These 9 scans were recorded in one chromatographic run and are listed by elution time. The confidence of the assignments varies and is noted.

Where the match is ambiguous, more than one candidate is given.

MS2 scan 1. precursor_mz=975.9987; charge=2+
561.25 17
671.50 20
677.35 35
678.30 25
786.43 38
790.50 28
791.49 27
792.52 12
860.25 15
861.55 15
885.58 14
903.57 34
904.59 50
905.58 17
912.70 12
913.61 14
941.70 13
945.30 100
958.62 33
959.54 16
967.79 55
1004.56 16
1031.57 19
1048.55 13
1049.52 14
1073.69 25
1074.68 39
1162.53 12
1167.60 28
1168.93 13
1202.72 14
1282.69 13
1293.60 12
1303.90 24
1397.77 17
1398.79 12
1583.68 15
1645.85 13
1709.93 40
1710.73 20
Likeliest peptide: TDTTTETQGIILTDAATAK - possible
Labelled peaks:
  677.35 y7
  790.50 y8
  860.25 b8-H2O
  861.55 b8-NH3
  885.58 y9-H2O
  903.57 y9
  1031.57 b10-NH3
  1048.55 b10
  1073.69 y11

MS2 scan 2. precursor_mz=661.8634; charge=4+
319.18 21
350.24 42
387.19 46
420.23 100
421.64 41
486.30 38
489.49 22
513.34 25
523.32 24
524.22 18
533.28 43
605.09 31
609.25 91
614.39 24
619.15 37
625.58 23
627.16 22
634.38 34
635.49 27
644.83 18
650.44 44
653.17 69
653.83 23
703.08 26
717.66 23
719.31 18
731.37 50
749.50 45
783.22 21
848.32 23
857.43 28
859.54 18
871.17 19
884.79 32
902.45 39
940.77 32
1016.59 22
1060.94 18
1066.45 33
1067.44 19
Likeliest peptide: LVHNYPLLSGFHLPVDVEKVPDR - probable
Labelled peaks:
  350.24 b3
  387.19 y3
  486.30 y4
  614.39 y5
  627.16 b5
  848.32 y15 2+
  902.45 b16 2+

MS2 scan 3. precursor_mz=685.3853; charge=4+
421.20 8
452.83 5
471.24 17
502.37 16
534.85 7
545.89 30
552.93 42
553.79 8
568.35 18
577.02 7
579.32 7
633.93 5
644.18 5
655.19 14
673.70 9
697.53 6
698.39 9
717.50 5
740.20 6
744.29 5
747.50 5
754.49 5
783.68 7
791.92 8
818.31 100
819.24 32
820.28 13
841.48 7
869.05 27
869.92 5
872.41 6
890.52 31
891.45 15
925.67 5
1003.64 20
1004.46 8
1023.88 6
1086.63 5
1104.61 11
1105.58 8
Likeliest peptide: MTTQDIEAITPQTLINIRPVTAAIK - probable
Labelled peaks:
  502.37 b9 2+
  545.89 y15 3+
  552.93 b10 2+
  655.19 y12 2+
  818.31 y15 2+
  872.41 b8-H2O
  890.52 b8
  891.45 b8 isotope
  1003.64 b9
  1004.46 b9 isotope
  1086.63 b10-H2O
  1104.61 b10
  1105.58 b10 isotope

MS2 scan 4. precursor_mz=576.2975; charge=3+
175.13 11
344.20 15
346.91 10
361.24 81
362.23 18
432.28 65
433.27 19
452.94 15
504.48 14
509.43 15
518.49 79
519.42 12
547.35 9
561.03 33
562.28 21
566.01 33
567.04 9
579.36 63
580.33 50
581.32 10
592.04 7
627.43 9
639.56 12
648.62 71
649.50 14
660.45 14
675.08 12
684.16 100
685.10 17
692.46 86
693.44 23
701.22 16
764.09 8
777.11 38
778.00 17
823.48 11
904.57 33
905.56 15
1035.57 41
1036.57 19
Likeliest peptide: RFATAIDEMLFAWR - confident
Labelled peaks:
  175.13 y1
  344.20 y2-NH3
  346.91 y5 2+
  361.24 y2
  362.23 y2 isotope
  432.28 y3
  433.27 y3 isotope
  452.94 b8 2+
  509.43 b9-H2O 2+
  518.49 b9 2+
  547.35 b5
  566.01 b10-H2O 2+
  579.36 y4
  639.56 b11-H2O 2+
  648.62 b11 2+
  660.45 b6
  675.08 b12-H2O 2+
  684.16 b12 2+
  692.46 y5
  693.44 y5 isotope
  777.11 b13 2+
  823.48 y6
  904.57 b8
  905.56 b8 isotope
  1035.57 b9
  1036.57 b9 isotope

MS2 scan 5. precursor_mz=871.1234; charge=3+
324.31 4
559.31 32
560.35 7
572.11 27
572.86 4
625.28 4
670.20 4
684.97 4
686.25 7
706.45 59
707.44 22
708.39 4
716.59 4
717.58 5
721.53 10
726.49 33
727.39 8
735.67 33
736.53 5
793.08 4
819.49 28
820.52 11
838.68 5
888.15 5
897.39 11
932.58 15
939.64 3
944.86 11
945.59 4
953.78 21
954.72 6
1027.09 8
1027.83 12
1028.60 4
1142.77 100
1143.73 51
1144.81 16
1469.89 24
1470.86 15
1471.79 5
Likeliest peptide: GTTAHGMAGSLLTDGVPLLIFPEGTR - probable
Labelled peaks:
  559.31 y5
  560.35 y5 isotope
  572.11 y10 2+
  706.45 y6
  726.49 b16-H2O 2+
  735.67 b16 2+
  819.49 y7
  820.52 y7 isotope
  888.15 b19-H2O 2+
  897.39 b19 2+
  932.58 y8
  944.86 b20-H2O 2+
  953.78 b20 2+
  1027.09 b21 2+
  1142.77 y10
  1143.73 y10 isotope
  1469.89 b16
  1470.86 b16 isotope

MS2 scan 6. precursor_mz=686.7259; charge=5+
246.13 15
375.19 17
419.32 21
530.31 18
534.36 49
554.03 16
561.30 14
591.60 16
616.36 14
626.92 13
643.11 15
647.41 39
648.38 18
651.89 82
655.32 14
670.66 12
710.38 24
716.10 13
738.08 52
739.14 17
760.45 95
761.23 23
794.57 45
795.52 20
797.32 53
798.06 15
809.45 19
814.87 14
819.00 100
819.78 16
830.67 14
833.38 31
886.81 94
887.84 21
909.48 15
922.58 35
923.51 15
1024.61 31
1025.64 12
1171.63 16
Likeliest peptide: TGSFSVQYHPDAAAGPHDAVHLFDDFIDLMR - probable
Labelled peaks:
  246.13 b3
  375.19 b4-H2O
  419.32 y3
  534.36 y4
  561.30 b6-H2O
  643.11 y10 2+
  647.41 y5
  648.38 y5 isotope
  670.66 b20 3+
  716.10 b21 3+
  738.08 y20 3+
  794.57 y6
  795.52 y6 isotope
  909.48 y7
  922.58 y15 2+
  1024.61 y8
  1025.64 y8 isotope
  1171.63 y9

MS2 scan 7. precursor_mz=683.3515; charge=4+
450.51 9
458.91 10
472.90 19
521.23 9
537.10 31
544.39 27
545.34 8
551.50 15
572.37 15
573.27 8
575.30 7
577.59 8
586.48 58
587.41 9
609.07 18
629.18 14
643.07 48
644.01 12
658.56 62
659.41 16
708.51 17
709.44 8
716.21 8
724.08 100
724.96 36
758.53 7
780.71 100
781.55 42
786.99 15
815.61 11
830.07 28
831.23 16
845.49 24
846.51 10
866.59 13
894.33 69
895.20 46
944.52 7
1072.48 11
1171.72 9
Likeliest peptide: MREIADEVGAVLMVDMAHFAGLVAGK - probable
Labelled peaks:
  450.51 y9 2+
  472.90 b8 2+
  537.10 b10 2+
  544.39 y6
  545.34 y6 isotope
  551.50 y11 2+
  586.48 b11 2+
  609.07 y12 2+
  643.07 b12 2+
  658.56 y13 2+
  708.51 b13 2+
  716.21 b6
  724.08 y14 2+
  780.71 y15 2+
  815.61 b15 2+
  830.07 y16 2+
  845.49 b7
  846.51 b7 isotope
  894.33 y18 2+
  944.52 b8
  1072.48 b10
  1171.72 b11

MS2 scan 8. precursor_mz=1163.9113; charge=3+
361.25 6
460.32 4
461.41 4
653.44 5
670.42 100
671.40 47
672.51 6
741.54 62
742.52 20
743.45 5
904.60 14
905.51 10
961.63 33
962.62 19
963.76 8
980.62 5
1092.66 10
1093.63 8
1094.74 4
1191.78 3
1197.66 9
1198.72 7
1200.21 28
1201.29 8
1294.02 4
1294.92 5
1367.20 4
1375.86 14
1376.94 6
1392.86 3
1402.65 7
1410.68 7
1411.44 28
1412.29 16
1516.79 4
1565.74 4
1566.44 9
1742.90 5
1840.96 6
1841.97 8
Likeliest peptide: GPIVMVTNQWAGSDGDIVSAVTQAMGYAPIVGER - probable
Labelled peaks:
  361.25 y3
  460.32 y4
  653.44 y6-NH3
  670.42 y6
  671.40 y6 isotope
  741.54 y7
  742.52 y7 isotope
  904.60 y8
  905.51 y8 isotope
  961.63 y9
  962.62 y9 isotope
  1092.66 y10
  1093.63 y10 isotope
  1197.66 b11
  1198.72 b11 isotope
  1294.02 b26 2+
  1392.86 y13
  1410.68 b28 2+
  1840.96 b18
  1841.97 b18 isotope

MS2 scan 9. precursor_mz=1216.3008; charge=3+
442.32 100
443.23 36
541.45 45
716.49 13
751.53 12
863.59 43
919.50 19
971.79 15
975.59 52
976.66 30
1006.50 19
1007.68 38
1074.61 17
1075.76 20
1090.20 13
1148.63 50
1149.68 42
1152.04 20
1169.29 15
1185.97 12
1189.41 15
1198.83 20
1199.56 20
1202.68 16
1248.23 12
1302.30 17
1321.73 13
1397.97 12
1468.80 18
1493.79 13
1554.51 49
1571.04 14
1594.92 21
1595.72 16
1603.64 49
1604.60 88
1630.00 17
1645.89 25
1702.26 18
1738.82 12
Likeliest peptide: NLFVAGFIGSPAMNLIDGTVVDGGVQVGDYVVPVAR - probable
Labelled peaks:
  442.32 y4
  443.23 y4 isotope
  541.45 y5
  919.50 b9
  975.59 y9
  976.66 y9 isotope
  1006.50 b10
  1074.61 y10
  1202.68 y11
  1603.64 b32 2+
  1630.00 y16
  1645.89 b16

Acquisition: Biological source: Cutibacterium granulosum DSM 20700. Protein digestion was performed with trypsin. Tandem mass spectra were obtained on Orbitrap Fusion Lumos by means of CID fragmentation. Low-resolution MS/MS; allow 0.5 m/z on fragment masses.